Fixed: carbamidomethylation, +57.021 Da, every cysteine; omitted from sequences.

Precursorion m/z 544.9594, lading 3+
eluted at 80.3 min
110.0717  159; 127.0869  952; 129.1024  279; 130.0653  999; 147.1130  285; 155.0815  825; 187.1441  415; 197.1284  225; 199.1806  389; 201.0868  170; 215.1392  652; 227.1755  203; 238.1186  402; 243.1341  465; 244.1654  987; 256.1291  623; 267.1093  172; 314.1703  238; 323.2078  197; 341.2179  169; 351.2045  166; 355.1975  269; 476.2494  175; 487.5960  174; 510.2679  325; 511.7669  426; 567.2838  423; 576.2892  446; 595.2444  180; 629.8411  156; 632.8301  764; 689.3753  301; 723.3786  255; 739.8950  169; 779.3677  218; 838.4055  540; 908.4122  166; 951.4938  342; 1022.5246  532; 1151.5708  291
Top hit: GPTLLEALDNVHEPK (very high, 99%)
Mods: none
Elemental formula: C72H117N19O24
Calculated mass: 1631.8519 Da
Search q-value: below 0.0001
Neutral mass: 1631.856 Da
Order not fixed by the main ion series: G1-P2, N10-V11, H12-E13
Identified fragments: 244.1654: y2+, 127.0869: a2+, 155.0815: b2+, 632.8301: y11++, 215.1392: int TL, 256.1291: b3+, 838.4055: y7+, 1022.5246: y9+, 243.1341: int LE, 576.2892: y10++, 511.7669: y9++, 567.2838: y10-H2O++, 187.1441: int TL-CO, 238.1186: b3-H2O+, 199.1806: int LL-CO, 951.4938: y8+, 510.2679: y4+, 689.3753: y12++, 1151.5708: y10+, 147.1130: y1+, 129.1024: y1-H2O+, 355.1975: y3-H2O+, 723.3786: y6+, 314.1703: int LEA, 197.1284: int TL-H2O, 227.1755: int LL, 476.2494: y8++, 267.1093: int HE, 201.0868: int EA, 739.8950: y13++, 351.2045: b4-H2O+, 110.0717: H immonium

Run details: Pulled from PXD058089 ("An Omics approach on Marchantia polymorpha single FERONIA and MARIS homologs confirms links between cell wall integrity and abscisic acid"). The analysed material came from Marchantia polymorpha. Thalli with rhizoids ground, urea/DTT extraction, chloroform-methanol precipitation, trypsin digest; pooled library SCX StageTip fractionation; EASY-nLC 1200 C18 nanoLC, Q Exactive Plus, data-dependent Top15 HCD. Sample conditions: run type: fraction series; material: thallus with rhizoids; pooled conditions: Tak-1, Tak-2, Mpfer-1, Mpmri-1; extract: strong cation exchange fractionation; fraction: SCX fraction 8. The sample was digested using trypsin. Peptides were fragmented with HCD and the spectra were recorded on Q Exactive Plus.